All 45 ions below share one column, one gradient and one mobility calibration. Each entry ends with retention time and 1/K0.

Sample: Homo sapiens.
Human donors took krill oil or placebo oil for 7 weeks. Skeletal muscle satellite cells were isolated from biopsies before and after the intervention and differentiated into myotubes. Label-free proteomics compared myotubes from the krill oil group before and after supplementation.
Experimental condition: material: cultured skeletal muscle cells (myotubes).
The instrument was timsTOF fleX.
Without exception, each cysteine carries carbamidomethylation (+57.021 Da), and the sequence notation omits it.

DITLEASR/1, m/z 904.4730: 16.4 min, 1/K0 1.255
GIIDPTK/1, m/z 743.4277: 13.7 min, 1/K0 1.132
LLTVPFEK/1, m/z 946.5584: 29.8 min, 1/K0 1.273
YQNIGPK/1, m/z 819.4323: 8.7 min, 1/K0 1.195
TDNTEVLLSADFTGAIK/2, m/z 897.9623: 41.7 min, 1/K0 1.005
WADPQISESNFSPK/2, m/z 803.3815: 27.3 min, 1/K0 0.977
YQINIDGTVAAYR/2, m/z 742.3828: 22.4 min, 1/K0 0.922
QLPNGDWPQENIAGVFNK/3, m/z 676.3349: 39.8 min, 1/K0 0.862
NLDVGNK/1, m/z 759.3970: 12.2 min, 1/K0 1.151
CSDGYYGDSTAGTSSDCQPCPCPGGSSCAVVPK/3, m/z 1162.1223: 22.6 min, 1/K0 0.977
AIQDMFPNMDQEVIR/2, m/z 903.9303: 40.9 min, 1/K0 0.992
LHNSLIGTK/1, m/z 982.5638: 10.2 min, 1/K0 1.274
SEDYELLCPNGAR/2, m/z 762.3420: 24.1 min, 1/K0 0.905
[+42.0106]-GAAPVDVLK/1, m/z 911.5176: 28.8 min, 1/K0 1.264
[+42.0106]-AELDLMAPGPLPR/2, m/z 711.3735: 50.3 min, 1/K0 0.898
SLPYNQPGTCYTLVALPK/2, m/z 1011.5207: 37.5 min, 1/K0 1.054
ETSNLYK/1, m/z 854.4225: 8.0 min, 1/K0 1.219
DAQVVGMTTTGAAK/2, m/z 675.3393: 16.7 min, 1/K0 0.919
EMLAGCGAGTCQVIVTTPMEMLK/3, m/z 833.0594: 46.1 min, 1/K0 0.988
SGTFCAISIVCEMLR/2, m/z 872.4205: 55.8 min, 1/K0 0.975
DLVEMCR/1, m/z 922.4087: 18.3 min, 1/K0 1.260
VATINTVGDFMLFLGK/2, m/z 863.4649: 56.6 min, 1/K0 1.010
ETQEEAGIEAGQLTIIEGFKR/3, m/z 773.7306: 37.0 min, 1/K0 0.949
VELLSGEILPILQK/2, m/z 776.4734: 51.5 min, 1/K0 0.944
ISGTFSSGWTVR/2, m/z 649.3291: 27.2 min, 1/K0 0.858
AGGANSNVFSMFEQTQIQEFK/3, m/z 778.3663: 47.7 min, 1/K0 0.886
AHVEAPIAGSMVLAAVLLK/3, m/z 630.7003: 52.1 min, 1/K0 0.899
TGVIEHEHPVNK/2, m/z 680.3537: 7.2 min, 1/K0 0.877
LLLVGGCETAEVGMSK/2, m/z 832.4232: 31.6 min, 1/K0 0.986
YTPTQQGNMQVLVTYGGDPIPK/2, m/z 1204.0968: 35.7 min, 1/K0 1.210
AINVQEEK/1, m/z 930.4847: 8.7 min, 1/K0 1.263
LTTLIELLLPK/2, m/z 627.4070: 57.8 min, 1/K0 0.894
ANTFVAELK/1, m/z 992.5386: 21.8 min, 1/K0 1.275
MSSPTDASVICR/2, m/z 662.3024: 18.3 min, 1/K0 0.858
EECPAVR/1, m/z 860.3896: 7.6 min, 1/K0 1.169
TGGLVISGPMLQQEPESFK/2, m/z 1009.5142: 37.6 min, 1/K0 1.082
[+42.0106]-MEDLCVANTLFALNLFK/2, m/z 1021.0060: 65.6 min, 1/K0 1.149
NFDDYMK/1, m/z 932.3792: 18.5 min, 1/K0 1.256
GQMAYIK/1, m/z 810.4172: 11.9 min, 1/K0 1.187
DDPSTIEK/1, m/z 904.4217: 8.5 min, 1/K0 1.230
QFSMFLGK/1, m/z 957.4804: 30.3 min, 1/K0 1.273
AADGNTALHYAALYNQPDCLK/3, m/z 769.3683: 27.9 min, 1/K0 0.922
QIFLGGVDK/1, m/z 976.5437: 23.1 min, 1/K0 1.275
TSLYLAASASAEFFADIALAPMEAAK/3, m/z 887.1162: 65.3 min, 1/K0 0.947
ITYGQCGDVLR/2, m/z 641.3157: 19.0 min, 1/K0 0.863